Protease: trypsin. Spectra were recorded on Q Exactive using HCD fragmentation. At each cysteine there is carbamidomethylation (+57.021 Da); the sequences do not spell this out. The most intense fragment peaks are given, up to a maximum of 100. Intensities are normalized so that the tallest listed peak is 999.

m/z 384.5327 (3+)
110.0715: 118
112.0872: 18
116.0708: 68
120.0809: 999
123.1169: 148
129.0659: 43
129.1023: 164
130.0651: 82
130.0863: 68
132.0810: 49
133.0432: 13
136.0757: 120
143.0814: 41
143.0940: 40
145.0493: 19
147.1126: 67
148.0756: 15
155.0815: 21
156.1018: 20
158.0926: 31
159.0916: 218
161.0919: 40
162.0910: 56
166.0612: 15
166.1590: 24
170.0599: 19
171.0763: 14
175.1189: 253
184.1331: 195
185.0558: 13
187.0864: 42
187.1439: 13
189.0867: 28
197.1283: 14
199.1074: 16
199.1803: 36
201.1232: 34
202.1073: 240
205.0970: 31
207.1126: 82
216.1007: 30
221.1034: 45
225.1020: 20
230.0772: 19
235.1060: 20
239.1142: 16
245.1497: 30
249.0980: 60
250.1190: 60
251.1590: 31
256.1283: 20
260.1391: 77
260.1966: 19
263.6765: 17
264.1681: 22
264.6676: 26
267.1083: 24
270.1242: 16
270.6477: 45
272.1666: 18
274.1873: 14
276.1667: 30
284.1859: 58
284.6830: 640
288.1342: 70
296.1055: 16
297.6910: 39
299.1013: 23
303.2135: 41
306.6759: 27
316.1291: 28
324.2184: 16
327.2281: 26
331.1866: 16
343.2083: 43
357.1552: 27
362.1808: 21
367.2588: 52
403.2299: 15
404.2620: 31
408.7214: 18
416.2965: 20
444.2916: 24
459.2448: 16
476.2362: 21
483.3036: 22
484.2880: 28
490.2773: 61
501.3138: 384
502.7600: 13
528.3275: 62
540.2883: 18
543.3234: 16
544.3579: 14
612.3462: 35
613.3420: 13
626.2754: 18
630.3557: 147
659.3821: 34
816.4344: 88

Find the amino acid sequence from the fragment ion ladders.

Charge 3+ and m/z 384.5327 put the neutral mass of the precursor at 1150.576 Da.

The y ladder begins at 19.018 (water plus a proton) and is read from the C-terminus:
y1 175.1189: +156.1011 = R
y2 303.2135: +128.0946 = K
y3 404.2620: +101.0485 = T
y4 501.3138: +97.0518 = P
y5 630.3557: +129.0419 = E
y6 816.4344: +186.0787 = W
MH+ - last y ion: 335.15 = a gap (residues unknown)

Combined: (335.15 Da)WEPTKR. These steps give only the mass of each gap.

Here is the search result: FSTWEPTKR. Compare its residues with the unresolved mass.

335.15 Da is FST, whose residues add up to 335.148.
Calculated mass 1150.577 Da; observed 1150.576 Da.

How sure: firm, 99%
Marked peaks: 112.09 = immonium R-NH3; 120.08 = immonium F; 158.09 = y1-NH3; 159.09 = immonium W; 175.12 = y1; 207.11 = a2; 235.11 = b2; 251.16 = y4(2+); 303.21 = y2; 306.68 = y5-H2O(2+); 404.26 = y3; 408.72 = y6(2+); 459.24 = y7(2+); 483.30 = y4-H2O; 484.29 = y4-NH3; 501.31 = y4; 502.76 = y8(2+); 612.35 = y5-H2O; 630.36 = y5; 816.43 = y6